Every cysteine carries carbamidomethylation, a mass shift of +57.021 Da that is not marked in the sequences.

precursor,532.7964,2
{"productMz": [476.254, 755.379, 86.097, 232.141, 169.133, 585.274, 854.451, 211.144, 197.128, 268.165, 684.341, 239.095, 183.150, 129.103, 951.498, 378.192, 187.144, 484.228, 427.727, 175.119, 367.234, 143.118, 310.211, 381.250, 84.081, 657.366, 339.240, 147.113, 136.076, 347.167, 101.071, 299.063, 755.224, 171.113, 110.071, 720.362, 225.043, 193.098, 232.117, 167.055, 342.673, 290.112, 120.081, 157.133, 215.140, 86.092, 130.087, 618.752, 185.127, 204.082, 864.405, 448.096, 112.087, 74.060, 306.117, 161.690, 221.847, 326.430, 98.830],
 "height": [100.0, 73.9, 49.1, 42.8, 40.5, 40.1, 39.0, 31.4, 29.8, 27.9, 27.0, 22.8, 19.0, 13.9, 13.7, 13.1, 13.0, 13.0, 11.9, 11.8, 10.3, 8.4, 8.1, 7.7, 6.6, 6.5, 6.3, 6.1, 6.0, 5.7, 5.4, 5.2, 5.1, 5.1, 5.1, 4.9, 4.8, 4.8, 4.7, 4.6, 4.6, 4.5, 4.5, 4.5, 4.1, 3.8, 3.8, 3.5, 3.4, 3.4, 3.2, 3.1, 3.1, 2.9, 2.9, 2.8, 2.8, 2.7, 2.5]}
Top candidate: IPVAVTHDGR (prob. 0.99)
Calculated monoisotopic mass: 1063.5774 Da | Precursor mass error: +0.8 ppm | Intensity explained: 79% | Bonds covered: 9 of 9 | From protein: 40S ribosomal protein S4 (CAUS1442_LOCUS13121, A0A7R9ZR30) | Residues: 136-145
Peak assignments: 476.25 y9²⁺; 755.38 y7; 86.10 imm(L/I); 232.14 y2; 169.13 internal PV-CO; 585.27 y5; 854.45 y8; 211.14 b2; 197.13 internal PV; 268.17 internal PVA; 684.34 y6; 183.15 a2; 951.50 y9; 378.19 y7²⁺; 484.23 y4; 427.73 y8²⁺; 175.12 y1; 367.23 internal PVAV; 143.12 internal VA-CO; 310.21 b3; 381.25 b4; 347.17 y3; 171.11 internal VA; 110.07 imm(H); 342.67 y6²⁺; 112.09 imm(R-NH3); 74.06 imm(T)

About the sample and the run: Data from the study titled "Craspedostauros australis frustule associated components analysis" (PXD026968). The sample was prepared from Craspedostauros australis. Digestion of the proteins employed trypsin. The experiment used Q Exactive HF as its mass spectrometer.